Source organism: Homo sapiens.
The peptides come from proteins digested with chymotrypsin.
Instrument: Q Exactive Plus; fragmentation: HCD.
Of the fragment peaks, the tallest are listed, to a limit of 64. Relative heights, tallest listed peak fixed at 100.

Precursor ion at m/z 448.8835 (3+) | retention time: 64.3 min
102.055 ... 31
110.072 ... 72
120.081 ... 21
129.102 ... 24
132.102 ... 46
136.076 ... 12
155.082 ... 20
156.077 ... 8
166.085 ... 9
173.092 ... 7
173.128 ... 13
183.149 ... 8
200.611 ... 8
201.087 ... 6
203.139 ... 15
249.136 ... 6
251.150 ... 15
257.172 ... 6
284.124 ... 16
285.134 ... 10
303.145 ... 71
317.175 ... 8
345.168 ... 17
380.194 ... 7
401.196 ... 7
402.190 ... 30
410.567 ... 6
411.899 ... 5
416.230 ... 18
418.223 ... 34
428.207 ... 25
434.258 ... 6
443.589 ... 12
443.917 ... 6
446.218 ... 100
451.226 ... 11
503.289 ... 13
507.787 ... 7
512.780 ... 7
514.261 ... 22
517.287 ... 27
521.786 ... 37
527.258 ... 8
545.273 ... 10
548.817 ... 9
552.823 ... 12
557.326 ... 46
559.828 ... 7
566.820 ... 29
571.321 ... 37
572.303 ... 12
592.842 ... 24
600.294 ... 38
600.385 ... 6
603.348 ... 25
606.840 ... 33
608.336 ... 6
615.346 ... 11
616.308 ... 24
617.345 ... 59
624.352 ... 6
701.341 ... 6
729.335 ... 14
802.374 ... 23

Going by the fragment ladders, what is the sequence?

For the precursor at m/z 448.8835 in charge state 3+, the neutral mass is 1343.629 Da.

y series, reading in from the C-terminus, initial value water plus a proton (19.018):
y1 166.085: +147.067 = F
y2 303.145: +137.060 = H
y3 416.230: +113.085 = L/I
y4 545.273: +129.043 = E
y5 616.308: +71.035 = A
y(n) 802.374: +186.066 = a gap consistent with W, or A + D, or E + G
Final y -> MH+: 542.26 = an unassigned stretch

The b series goes from the N-terminus, and its starting value is a proton (1.007):
b(n) 345.168: +344.161 = an unassigned stretch
b(n) 446.218: +101.050 = T
b(n) 600.294: +154.076 = a gap consistent with G + P
b(n) 729.335: +129.041 = E

Joining the ladders at b 446.218 and y 802.374: 97.05 = P
Joining the ladders at b 600.294 and y 802.374: 57.02 = G

Combined: (344.161 Da)TPGEAELHF. These steps give only the mass of each gap. Leu and Ile weigh the same, so both are written L.

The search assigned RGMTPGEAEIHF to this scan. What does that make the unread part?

The gap of 344.161 is RGM, calculated 344.163.
Whole peptide: calculated 1343.629 Da, measured 1343.629.

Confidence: very high
Identified fragments: 166.085 y1, 303.145 y2, 416.230 y3, 545.273 y4, 616.308 y5, 802.374 y7, 345.168 b3, 173.092 b3(2+), 446.218 b4, 600.294 b6, 729.335 b7, 285.134 y2-H2O, 527.258 y4-H2O, 428.207 b4-H2O, 317.175 a3, 418.223 a4, 701.341 a7, 284.124 internal-PGE, 380.194 internal-EIH, 102.055 immonium E, 110.072 immonium H, 120.081 immonium F